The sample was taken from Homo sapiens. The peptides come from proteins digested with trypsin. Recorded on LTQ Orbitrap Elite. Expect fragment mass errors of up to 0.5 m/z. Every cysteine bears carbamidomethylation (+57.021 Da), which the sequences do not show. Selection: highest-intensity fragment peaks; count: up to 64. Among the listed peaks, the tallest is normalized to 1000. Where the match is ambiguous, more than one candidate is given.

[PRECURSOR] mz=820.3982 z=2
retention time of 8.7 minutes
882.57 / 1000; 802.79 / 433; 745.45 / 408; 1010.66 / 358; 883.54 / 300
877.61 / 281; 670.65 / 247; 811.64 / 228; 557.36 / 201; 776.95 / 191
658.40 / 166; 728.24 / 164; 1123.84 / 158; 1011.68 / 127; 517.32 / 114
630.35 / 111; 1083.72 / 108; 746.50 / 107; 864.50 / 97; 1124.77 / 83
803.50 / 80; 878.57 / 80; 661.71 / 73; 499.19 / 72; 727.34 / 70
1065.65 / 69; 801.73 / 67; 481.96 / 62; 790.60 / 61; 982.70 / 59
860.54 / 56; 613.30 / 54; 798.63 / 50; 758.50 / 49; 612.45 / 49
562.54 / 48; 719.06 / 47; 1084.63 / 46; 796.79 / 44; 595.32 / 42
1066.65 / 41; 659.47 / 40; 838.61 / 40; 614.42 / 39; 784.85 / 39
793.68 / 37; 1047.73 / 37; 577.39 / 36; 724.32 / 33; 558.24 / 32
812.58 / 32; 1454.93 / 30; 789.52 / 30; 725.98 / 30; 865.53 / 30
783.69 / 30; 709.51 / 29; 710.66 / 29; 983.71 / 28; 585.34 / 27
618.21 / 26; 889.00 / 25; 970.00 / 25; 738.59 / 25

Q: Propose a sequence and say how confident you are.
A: NADSEIKHSTPSPTR
How sure: almost certain

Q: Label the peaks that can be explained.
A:
y8	882.57
y7	745.45
y9	1010.66
y8 isotope	883.54
b8-H2O	877.61
y12++	670.65
parent-H2O++	811.64
y5	557.36
y6	658.40
y13++	728.24
y10	1123.84
y9 isotope	1011.68
b5	517.32
b6	630.35
b10	1083.72
y7 isotope	746.50
y8-H2O	864.50
y10 isotope	1124.77
b5-H2O	499.19
b10-H2O	1065.65
b9	982.70
b6-NH3	613.30
b7	758.50
b6-H2O	612.45
y10++	562.54
b10 isotope	1084.63
y6 isotope	659.47
y5 isotope	558.24
y13	1454.93
b9 isotope	983.71